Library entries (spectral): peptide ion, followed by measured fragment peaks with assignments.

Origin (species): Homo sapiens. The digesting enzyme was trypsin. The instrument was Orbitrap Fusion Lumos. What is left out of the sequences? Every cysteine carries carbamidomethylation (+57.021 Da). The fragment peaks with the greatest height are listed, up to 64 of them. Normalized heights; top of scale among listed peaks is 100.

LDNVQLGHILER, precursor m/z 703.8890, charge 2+
1305.650=4,
1178.641=13,
1177.605=13,
1130.590=5,
1064.621=17 [y9],
991.541=14,
990.523=6 [b9],
976.531=5,
975.540=7,
965.551=100 [y8],
949.517=7,
948.526=18 [y8-17],
947.536=8 [y8-18],
920.510=12,
837.492=78 [y7],
815.435=4,
773.437=10,
724.409=98 [y6],
695.874=6,
695.384=10,
667.387=22 [y5],
652.833=6,
647.847=10 [y11(2+) iso1],
647.347=10 [y11(2+)],
589.833=18 [y10(2+)],
570.288=6 [b5],
559.307=8,
553.261=9 [b5-17],
532.817=7 [y9(2+)],
530.327=12 [y4],
483.282=6 [y8(2+)],
474.769=9 [y8-17(2+)],
474.275=6 [y8-18(2+)],
446.221=6,
442.229=17 [b4],
440.176=4,
417.244=15 [y3],
414.234=25 [a4],
397.209=7,
379.196=6,
344.157=5,
343.160=49 [b3],
329.142=7 [int(DNV)],
304.160=8 [y2],
276.132=6,
258.107=7,
244.164=28,
242.149=5 [int(QL)],
230.076=9 [int(DN)],
229.117=24 [b2],
228.133=8 [int(VQ)],
226.154=5,
214.117=4 [int(NV)],
211.106=6 [b2-18],
201.122=26 [a2],
199.179=4,
187.070=11,
186.122=12 [int(NV-28)],
183.111=12,
178.194=13,
175.118=24 [y1],
159.090=5,
136.075=6,
129.101=6
Assignment confidence: very high